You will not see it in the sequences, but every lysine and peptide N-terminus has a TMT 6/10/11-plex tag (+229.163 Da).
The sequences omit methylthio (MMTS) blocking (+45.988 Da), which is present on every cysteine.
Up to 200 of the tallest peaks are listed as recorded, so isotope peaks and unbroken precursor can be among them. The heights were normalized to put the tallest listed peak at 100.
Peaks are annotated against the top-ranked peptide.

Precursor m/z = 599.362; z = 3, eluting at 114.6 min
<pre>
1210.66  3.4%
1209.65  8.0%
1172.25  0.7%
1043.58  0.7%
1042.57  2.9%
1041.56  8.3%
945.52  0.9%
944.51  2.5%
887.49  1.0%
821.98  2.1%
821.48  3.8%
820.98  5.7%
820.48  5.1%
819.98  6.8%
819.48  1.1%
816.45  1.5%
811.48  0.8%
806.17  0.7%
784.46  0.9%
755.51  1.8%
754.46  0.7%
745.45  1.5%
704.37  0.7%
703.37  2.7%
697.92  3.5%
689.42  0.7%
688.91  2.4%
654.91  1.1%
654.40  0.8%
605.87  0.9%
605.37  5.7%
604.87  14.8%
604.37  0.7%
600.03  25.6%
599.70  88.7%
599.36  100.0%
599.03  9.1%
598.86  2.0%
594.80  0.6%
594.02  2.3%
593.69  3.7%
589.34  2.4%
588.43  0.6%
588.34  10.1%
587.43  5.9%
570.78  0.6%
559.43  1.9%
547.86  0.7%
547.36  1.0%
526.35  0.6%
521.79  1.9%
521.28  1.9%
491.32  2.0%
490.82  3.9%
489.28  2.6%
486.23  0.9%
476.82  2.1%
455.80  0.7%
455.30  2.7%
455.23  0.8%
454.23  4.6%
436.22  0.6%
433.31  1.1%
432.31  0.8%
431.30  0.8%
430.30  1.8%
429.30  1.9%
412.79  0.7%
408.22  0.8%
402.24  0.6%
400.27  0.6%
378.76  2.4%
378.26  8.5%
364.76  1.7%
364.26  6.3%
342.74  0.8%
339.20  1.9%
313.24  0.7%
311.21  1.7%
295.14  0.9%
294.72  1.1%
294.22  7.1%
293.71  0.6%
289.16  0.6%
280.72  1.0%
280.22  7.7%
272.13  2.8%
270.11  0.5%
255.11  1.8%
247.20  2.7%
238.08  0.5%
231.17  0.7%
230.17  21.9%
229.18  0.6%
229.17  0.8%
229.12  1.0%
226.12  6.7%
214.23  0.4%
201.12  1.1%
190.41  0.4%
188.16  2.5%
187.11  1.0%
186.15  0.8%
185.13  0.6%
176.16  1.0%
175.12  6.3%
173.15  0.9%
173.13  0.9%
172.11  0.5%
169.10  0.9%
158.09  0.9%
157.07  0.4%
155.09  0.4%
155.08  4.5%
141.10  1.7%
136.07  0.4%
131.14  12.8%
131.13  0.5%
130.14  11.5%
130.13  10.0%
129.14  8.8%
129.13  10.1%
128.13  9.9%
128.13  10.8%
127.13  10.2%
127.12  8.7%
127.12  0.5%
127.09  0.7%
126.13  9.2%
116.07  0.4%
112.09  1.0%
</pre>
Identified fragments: 175.12 y1 +R, 289.16 y2 +N, 402.24 y3 +L, 489.28 y4 +S, 588.34 y5 +V, 703.37 y6 +D, 816.45 y7 +L, 887.49 y8 +A, 944.51 y9 +G, 1041.56 y10 +P, 521.28 y10 2+, 1209.65 y12 +PA, 587.43 b1 +K, 294.22 b1 2+, 342.74 b2 2+ +P, 755.51 b3 +A, 378.26 b3 2+, 455.30 b5 2+ +PG, 490.82 b6 2+ +A, 547.36 b7 2+ +L, 604.87 b8 2+ +D, 654.40 b9 2+ +V, 697.92 b10 2+ +S, 754.46 b11 2+ +L, 811.48 b12 2+ +N, 158.09 y1-NH3, 272.13 y2-NH3, 688.91 b10-H2O 2+, 745.45 b11-H2O 2+, 559.43 a1, 593.69 parent-NH3 3+, 599.36 parent 3+, 127.09 internal PG-CO, 141.10 internal PA-CO, 155.08 internal PG, 169.10 internal PA, 173.13 internal SL-CO, 185.13 internal AL, 187.11 internal VS, 201.12 internal SL, 226.12 internal APG, 229.12 internal LD, 339.20 internal PGAL, 454.23 internal PGALD, 112.09 Imm-R-NH3, 230.17 intact tag, 126.13 reporter, 127.12 reporter, 127.12 reporter, 127.13 reporter, 128.13 reporter, 128.13 reporter, 129.13 reporter, 129.14 reporter, 130.13 reporter, 130.14 reporter, 131.13 reporter, 131.14 reporter, 231.17 intact tag isotope, 294.72 b1 2+ isotope, 378.76 b3 2+ isotope, 455.23 internal PGALD isotope, 455.80 b5 2+ isotope, 491.32 b6 2+ isotope, 521.79 y10 2+ isotope, 547.86 b7 2+ isotope, 588.43 b1 isotope, 589.34 y5 isotope, 594.02 parent-NH3 3+ isotope, 599.70 parent 3+ isotope, 600.03 parent 3+ 2nd isotope, 605.37 b8 2+ isotope, 605.87 b8 2+ 2nd isotope, 654.91 b9 2+ isotope, 689.42 b10-H2O 2+ isotope, 704.37 y6 isotope, 945.52 y9 isotope, 1042.57 y10 isotope, 1043.58 y10 2nd isotope, 1210.66 y12 isotope
Top hit: KPAPGALDVSLNR, probability 99%
Modifications: only the fixed ones
Elemental formula: C74[13C]8H140N20[15N]2O22
Calculated monoisotopic mass: 1795.0722 Da
Bonds covered: 12 of 12
Neutral mass: 1795.064 Da
Residues the ladder does not order: none

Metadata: The study's record names Mus musculus and Rattus norvegicus. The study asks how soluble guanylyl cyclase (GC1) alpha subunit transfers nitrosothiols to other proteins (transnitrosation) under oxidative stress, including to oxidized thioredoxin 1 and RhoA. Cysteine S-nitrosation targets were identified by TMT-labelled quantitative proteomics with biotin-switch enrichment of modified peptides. The protease used was trypsin. For these measurements the instrument was Q Exactive HF.